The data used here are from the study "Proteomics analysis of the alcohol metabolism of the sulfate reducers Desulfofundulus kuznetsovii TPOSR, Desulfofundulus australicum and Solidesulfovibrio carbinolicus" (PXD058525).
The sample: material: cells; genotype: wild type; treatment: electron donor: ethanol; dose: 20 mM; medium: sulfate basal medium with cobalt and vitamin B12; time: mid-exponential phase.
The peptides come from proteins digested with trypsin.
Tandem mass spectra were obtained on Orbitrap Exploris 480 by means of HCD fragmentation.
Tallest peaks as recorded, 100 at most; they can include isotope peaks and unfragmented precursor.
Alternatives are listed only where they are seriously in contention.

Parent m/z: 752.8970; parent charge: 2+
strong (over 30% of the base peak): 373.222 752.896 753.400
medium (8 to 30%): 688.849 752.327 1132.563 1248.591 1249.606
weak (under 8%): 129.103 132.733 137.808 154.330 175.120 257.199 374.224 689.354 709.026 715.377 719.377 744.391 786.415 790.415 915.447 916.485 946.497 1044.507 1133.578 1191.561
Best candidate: KKGFEEAGVADPTR 0.99
Modified residues: none
Molecular formula: C65H105N19O22
Precursor mass error: +7.5 ppm
Share of listed intensity explained: 82%
Cleavages seen: 9 of 13
Precursor neutral mass: 1503.779 Da
Assignments:
parent 2+: 752.896
parent 2+ isotope: 753.400
y3: 373.222
y12: 1248.591
b11: 1132.563
y13 2+: 688.849
y10: 1044.507
y7: 715.377
y13 2+ isotope: 689.354
y8: 786.415
y3 isotope: 374.224
y1: 175.120
y11: 1191.561
b2: 257.199
b7: 790.415
b6: 719.377
b9: 946.497